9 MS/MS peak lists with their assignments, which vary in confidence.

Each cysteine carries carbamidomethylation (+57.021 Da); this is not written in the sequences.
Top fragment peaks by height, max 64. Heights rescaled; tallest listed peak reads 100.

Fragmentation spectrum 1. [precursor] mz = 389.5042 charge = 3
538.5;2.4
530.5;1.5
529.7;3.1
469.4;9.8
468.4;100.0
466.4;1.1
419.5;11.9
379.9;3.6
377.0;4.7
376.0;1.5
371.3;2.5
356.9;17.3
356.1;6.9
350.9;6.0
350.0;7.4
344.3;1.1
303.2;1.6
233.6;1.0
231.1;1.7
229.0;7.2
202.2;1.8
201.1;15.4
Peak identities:
- 468.4: y7 2+
- 419.5: y7-H3PO4 2+
- 350.0: a3
- 356.9: precursor-H3PO4 3+
Candidate sequences:
#1 DDFRS[+79.9663]PPPR | 0.75
#2 anything else | 0.25
Neutral mass: 1165.491 Da

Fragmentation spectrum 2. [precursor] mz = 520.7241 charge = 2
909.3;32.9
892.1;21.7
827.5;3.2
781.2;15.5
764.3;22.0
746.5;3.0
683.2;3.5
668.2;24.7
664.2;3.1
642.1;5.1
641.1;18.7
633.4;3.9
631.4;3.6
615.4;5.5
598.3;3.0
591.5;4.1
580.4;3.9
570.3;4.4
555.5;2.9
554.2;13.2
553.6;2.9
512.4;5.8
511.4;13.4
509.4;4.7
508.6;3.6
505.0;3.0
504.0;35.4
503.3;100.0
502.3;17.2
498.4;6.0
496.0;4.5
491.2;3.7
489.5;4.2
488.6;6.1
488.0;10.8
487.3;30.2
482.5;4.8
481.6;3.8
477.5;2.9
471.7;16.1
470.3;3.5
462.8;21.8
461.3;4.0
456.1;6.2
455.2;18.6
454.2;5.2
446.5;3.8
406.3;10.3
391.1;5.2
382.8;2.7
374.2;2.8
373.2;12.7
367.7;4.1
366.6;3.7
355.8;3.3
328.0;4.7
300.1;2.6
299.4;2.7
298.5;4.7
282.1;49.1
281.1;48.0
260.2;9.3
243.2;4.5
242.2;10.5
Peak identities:
- 260.2: y2
- 373.2: y3
- 487.3: y4
- 615.4: y5
- 554.2: b5
- 668.2: b6
- 781.2: b7
- 909.3: b8
- 242.2: y2-H2O
- 470.3: y4-NH3
- 598.3: y5-NH3
- 328.0: b4-H3PO4
- 570.3: b6-H3PO4
- 764.3: b7-NH3
- 471.7: precursor-H3PO4 2+
- 374.2: y3 13C
Candidate sequences:
#1 GNS[+79.9663]SQNLQL | 0.90
#2 GNSS[+79.9663]QNLQL | 0.05
Neutral mass: 1039.434 Da

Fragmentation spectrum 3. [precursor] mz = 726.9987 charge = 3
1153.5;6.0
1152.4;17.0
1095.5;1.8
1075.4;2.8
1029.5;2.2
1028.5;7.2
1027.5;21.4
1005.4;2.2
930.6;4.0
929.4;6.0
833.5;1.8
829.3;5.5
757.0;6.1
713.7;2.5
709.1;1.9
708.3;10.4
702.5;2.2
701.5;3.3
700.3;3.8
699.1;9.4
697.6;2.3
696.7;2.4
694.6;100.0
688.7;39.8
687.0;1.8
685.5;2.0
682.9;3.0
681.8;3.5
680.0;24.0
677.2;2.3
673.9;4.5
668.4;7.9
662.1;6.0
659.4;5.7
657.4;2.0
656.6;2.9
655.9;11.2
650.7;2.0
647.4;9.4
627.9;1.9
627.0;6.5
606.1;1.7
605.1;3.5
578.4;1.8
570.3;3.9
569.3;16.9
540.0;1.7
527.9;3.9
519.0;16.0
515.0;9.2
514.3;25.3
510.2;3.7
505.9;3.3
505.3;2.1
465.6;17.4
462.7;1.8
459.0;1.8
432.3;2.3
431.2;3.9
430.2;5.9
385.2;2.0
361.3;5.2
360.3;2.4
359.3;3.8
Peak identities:
- 569.3: y5
- 1027.5: y9
- 627.0: y11 2+
- 659.4: b6
- 1152.4: b10
- 929.4: y9-H3PO4
- 829.3: b8-H3PO4
- 527.9: b10-H3PO4 2+
- 757.0: b14-H3PO4 2+
- 465.6: y9-H3PO4 2+ or y8 2+
- 514.3: y9 2+ or b5-NH3
- 694.6: precursor-H3PO4 3+
- 570.3: y5 13C
- 1028.5: y9 13C
- 1153.5: b10 13C
Candidate sequences:
#1 [+42.0106]-ASSDKQTS[+79.9663]PKPPPS[+79.9663]PSPLR | 0.60
#2 [+42.0106]-ASS[+79.9663]DKQTSPKPPPS[+79.9663]PSPLR | 0.10
#3 [+42.0106]-ASSDKQT[+79.9663]SPKPPPS[+79.9663]PSPLR | 0.05
#4 [+42.0106]-AS[+79.9663]SDKQTSPKPPPS[+79.9663]PSPLR | 0.05
#5 anything else | 0.20
Source protein: UDP-glucuronic acid decarboxylase 5 (UXS5, Q9SN95); Neutral mass: 2177.974 Da

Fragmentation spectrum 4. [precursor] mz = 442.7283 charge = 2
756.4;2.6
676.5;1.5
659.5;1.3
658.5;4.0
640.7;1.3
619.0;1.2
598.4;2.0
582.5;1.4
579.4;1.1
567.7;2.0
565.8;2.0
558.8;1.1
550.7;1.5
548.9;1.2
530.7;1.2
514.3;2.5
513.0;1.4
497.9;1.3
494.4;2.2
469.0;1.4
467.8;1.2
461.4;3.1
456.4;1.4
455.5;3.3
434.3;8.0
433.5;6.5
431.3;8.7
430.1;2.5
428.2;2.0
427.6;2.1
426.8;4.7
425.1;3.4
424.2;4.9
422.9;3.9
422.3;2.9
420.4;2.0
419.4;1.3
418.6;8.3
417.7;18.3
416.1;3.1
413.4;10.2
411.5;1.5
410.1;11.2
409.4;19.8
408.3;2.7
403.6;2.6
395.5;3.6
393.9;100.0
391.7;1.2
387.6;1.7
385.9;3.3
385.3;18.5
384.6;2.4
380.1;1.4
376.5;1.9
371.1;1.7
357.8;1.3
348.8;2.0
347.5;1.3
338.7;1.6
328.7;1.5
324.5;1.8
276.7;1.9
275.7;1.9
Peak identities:
- 514.3: y4
- 756.4: y6
- 658.5: y6-H3PO4
- 393.9: precursor-H3PO4 2+
- 659.5: y6-H3PO4 13C
Candidate sequences:
#1 KLES[+79.9663]SLK | 0.55
#2 KLESS[+79.9663]LK | 0.35
Neutral mass: 883.442 Da

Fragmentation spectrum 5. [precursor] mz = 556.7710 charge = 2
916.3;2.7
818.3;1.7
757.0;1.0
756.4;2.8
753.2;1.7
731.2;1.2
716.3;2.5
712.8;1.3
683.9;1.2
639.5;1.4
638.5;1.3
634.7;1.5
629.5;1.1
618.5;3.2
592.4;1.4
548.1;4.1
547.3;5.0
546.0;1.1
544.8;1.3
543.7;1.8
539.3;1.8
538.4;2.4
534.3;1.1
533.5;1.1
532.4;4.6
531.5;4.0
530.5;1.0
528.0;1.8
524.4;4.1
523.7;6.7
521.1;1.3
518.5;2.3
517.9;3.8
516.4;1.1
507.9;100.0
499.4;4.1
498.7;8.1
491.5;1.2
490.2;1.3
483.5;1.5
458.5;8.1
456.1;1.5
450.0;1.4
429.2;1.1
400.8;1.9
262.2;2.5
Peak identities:
- 262.2: y2
- 716.3: y6
- 916.3: y8
- 524.4: y4-H2O
- 618.5: y6-H3PO4
- 458.5: y9-H3PO4 2+ or y8 2+
- 498.7: y9-H2O 2+ or y9-NH3 2+
- 507.9: precursor-H3PO4 2+
Candidate sequences:
#1 VPSLSSLS[+79.9663]SR | 0.70
#2 VPSLSS[+79.9663]LSSR | 0.15
#3 VPSLSSLSS[+79.9663]R | 0.10
Neutral mass: 1111.527 Da

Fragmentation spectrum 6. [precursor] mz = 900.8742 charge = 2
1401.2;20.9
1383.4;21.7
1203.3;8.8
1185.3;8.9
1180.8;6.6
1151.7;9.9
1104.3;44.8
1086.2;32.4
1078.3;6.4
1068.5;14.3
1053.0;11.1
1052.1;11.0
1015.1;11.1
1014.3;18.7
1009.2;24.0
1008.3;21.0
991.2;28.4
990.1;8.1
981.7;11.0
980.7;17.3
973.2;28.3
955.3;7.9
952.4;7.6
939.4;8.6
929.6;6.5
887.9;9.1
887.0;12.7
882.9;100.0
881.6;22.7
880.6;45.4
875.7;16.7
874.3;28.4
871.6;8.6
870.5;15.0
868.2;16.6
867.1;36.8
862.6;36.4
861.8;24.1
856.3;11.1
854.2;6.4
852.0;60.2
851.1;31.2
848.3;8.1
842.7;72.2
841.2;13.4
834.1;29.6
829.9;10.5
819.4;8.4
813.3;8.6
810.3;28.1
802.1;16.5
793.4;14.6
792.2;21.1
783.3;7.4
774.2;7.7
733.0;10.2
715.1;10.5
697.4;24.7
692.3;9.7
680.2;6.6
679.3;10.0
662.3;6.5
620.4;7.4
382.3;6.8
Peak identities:
- 733.0: y6
- 991.2: y8
- 1104.3: y9
- 1203.3: y10
- 1401.2: y12
- 697.4: b7
- 810.3: b8
- 939.4: b9
- 1068.5: b10
- 715.1: y6-H2O
- 973.2: y8-H2O
- 1185.3: y10-H2O
- 1383.4: y12-H2O
- 382.3: b4-H2O
- 679.3: b7-H2O
- 793.4: b8-NH3
- 852.0: precursor-H3PO4 2+
Candidate sequences:
#1 QGTLPTVIEEDDS[+79.9663]SET | 0.45
#2 QGTLPTVIEEDDSS[+79.9663]ET | 0.40
#3 anything else | 0.15
Neutral mass: 1799.734 Da

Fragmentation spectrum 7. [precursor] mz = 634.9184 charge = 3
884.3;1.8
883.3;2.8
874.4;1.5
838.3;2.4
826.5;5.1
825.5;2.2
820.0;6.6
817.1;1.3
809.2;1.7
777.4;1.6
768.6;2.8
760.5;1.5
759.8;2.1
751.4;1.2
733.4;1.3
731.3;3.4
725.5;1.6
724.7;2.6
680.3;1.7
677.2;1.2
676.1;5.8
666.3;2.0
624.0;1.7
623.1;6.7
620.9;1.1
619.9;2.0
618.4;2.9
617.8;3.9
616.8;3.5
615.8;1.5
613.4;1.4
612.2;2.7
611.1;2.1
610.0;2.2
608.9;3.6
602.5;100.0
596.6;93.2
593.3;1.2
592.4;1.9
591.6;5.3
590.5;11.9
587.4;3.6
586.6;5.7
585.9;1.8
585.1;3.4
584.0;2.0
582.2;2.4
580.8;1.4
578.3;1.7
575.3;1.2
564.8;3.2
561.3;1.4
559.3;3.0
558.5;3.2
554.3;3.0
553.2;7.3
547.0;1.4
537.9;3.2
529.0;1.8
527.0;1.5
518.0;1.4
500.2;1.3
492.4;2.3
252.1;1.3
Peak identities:
- 731.3: y8
- 492.4: y10 2+
- 826.5: y15 2+
- 883.3: y16 2+
- 553.2: b4
- 666.3: b5
- 537.9: b9-H3PO4 2+
- 602.5: precursor-H3PO4 3+
- 554.3: b4 13C
Candidate sequences:
#1 HNWDLSS[+79.9663]HDGSSSGSHL | 0.60
#2 HNWDLS[+79.9663]SHDGSSSGSHL | 0.40
Neutral mass: 1901.733 Da

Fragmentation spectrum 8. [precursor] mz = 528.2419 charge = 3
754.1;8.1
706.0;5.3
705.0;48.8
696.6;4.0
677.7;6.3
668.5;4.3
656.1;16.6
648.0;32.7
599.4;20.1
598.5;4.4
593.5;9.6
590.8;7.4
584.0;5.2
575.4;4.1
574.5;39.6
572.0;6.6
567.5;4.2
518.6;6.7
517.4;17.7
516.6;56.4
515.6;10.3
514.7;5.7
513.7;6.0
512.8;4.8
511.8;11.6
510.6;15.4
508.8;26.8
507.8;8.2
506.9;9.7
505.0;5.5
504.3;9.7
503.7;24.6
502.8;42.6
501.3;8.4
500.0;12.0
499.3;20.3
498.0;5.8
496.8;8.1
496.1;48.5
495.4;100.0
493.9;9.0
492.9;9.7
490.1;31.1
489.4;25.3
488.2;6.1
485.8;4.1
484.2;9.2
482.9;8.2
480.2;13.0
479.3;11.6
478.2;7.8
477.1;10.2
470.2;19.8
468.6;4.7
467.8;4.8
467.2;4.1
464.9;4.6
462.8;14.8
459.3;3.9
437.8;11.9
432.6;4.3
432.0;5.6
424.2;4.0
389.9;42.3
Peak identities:
- 389.9: y6 2+
- 516.6: y8 2+
- 574.5: y9 2+
- 648.0: y10 2+
- 705.0: y11 2+ or b12 2+
- 495.4: precursor-H3PO4 3+
Candidate sequences:
#1 SSNFDSS[+79.9663]PPRRPR | 0.85
#2 SSNFDS[+79.9663]SPPRRPR | 0.15
Neutral mass: 1581.704 Da

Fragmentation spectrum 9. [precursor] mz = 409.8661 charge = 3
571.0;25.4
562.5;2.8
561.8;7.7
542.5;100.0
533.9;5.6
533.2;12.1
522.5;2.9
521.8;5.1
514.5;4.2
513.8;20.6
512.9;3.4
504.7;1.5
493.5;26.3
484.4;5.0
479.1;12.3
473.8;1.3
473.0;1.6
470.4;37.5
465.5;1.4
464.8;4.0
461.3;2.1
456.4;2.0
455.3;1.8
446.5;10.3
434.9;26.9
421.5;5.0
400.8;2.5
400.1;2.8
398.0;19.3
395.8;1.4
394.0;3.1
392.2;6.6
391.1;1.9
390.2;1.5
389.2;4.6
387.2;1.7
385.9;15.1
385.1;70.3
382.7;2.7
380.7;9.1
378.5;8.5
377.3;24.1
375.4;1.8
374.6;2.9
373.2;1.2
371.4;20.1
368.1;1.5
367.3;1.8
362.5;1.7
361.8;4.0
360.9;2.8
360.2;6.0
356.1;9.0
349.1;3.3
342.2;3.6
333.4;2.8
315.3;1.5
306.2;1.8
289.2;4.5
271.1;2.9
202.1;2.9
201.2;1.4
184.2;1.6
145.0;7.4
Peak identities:
- 470.4: y8 2+
- 513.8: y9 2+
- 571.0: y11 2+
- 145.0: b2
- 202.1: b3
- 289.2: b4
- 360.2: b5
- 493.5: y10-H3PO4 2+
- 533.2: y10-H2O 2+
- 434.9: y7 2+ or b10-H2O 2+
- 542.5: y10 2+ or y4
- 377.3: precursor-H3PO4 3+
Candidate sequences:
#1 SGGSALRGSLS[+79.9663]R | 0.70
#2 SGGSALRGS[+79.9663]LSR | 0.30
Neutral mass: 1226.576 Da

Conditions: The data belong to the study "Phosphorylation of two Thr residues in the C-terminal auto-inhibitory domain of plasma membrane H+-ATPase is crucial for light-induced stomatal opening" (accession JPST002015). The material is from Arabidopsis thaliana. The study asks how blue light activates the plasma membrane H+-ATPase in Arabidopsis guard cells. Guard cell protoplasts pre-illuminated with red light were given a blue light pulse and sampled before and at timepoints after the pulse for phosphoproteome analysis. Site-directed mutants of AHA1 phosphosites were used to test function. Proteolysis was carried out with trypsin. The instrument in this experiment was LTQ Orbitrap. Expect fragment mass errors of up to 0.5 m/z.